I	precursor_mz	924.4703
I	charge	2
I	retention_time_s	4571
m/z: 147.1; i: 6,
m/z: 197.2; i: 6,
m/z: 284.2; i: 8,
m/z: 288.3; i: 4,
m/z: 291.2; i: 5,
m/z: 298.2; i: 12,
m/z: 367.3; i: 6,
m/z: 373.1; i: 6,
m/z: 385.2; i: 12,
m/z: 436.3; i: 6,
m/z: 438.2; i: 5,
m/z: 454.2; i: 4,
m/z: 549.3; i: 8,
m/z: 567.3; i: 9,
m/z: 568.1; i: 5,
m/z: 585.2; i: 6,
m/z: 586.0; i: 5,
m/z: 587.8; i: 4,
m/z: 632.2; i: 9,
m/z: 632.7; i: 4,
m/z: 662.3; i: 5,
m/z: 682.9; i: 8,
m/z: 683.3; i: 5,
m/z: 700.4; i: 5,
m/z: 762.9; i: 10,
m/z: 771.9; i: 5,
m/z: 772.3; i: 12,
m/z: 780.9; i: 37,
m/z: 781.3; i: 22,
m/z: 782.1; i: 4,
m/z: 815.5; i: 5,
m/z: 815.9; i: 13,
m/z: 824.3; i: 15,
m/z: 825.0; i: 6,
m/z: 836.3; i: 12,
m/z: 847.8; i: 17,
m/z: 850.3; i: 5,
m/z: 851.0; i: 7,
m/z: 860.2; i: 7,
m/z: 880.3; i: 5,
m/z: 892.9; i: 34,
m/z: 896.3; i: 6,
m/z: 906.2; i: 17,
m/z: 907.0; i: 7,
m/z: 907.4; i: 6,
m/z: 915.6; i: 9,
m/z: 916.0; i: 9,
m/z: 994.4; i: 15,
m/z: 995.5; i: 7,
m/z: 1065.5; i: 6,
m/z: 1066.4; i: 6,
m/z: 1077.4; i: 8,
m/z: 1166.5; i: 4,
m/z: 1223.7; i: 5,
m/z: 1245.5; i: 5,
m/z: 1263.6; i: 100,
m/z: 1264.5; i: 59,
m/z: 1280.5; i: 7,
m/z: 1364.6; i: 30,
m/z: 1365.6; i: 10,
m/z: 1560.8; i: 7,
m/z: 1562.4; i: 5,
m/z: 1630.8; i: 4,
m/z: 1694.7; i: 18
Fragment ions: 288.3 b3, 367.3 b4-H2O, 373.1 y3, 385.2 b4, 567.3 b6-H2O, 585.2 b6, 632.2 y13++, 662.3 y6, 682.9 y14++, 771.9 y16-H2O++, 780.9 y16++, 815.5 y17-H2O++, 824.3 y17++, 836.3 y8, 915.6 p-H2O++, 994.4 y10, 1065.5 y11, 1166.5 y12, 1263.6 y13, 1264.5 y13 iso1, 1364.6 y14, 1365.6 y14 iso1, 1560.8 y16, 1630.8 y17-NH3
Best hit: ISSPVTPTAASSSSTTPTR (0.99)
Modified residues: none
Formula: C76H130N22O31
Monoisotopic mass: 1846.9272 Da
Share of listed intensity explained: 53%
Cleavages seen: 11 of 18
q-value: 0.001
Cleavage: one end was not made by the enzyme

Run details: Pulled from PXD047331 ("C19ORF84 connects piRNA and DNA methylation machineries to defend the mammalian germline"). Sample origin: Mus musculus. Proteins were proteolysed with trypsin. Measured on Orbitrap Fusion Lumos (HCD). Expect fragment mass errors of up to 0.5 m/z.